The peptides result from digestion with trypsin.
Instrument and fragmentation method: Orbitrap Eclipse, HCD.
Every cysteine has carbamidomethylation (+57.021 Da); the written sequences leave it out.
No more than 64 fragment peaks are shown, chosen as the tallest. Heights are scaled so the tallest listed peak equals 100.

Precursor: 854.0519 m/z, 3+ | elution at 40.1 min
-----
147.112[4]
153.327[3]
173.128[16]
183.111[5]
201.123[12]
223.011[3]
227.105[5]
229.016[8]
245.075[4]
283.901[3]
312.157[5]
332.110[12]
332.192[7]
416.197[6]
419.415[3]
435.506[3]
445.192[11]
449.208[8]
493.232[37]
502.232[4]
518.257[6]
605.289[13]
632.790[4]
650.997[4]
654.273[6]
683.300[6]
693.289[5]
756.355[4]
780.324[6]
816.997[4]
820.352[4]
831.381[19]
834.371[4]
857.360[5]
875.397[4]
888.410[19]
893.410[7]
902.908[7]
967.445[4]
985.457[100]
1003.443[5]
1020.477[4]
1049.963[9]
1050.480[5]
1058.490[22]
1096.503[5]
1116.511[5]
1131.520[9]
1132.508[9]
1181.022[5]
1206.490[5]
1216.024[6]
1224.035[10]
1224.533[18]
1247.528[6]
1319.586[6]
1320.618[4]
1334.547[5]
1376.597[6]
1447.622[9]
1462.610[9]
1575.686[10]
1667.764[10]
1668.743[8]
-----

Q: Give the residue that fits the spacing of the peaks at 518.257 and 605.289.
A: With a residue mass of 87.032, serine (S) matches the gap of 87.032.

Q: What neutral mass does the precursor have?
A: A neutral mass of 2559.134 Da follows from (m/z − 1.00728) × 3.

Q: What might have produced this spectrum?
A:
  ISEDPDVHPEAEQQPGPESGEGQK | almost certain, 99%

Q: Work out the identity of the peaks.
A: y1 at 147.112 | a2 at 173.128 | b2-18 at 183.111 | b2 at 201.123 | internal-PE at 227.105 | internal-ED at 245.075 | b3-18 at 312.157 | internal-SED at 332.110 | y3 at 332.192 | y8(2+) at 416.197 | b4 at 445.192 | y10(2+) at 493.232 | y5 at 518.257 | y6 at 605.289 | internal-PEAEQQ at 683.300 | b7 at 756.355 | y8 at 831.381 | y16(2+) at 834.371 | b8-18 at 875.397 | y9 at 888.410 | b8 at 893.410 | y17(2+) at 902.908 | y10-18 at 967.445 | y10 at 985.457 | y20-17(2+) at 1049.963 | b20(2+) at 1050.480 | y20(2+) at 1058.490 | y11-17 at 1096.503 | y23(2+) at 1224.035 | y12-17 at 1224.533 | b12 at 1319.586 | b13 at 1447.622 | b14 at 1575.686 | y16 at 1667.764

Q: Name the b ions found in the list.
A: b2, b4, b7, b8, b12, b13, b14 and b20.

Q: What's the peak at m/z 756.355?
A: For m/z 756.355, the assignment is b7: the first 7 residues (ISEDPDV), charge 1+.

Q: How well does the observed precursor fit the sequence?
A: Error in ppm: -0.9 (calculated m/z 854.0526).

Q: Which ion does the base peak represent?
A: m/z 985.457 is assigned as y10, that is, the last 10 residues (PGPESGEGQK), charge 1+.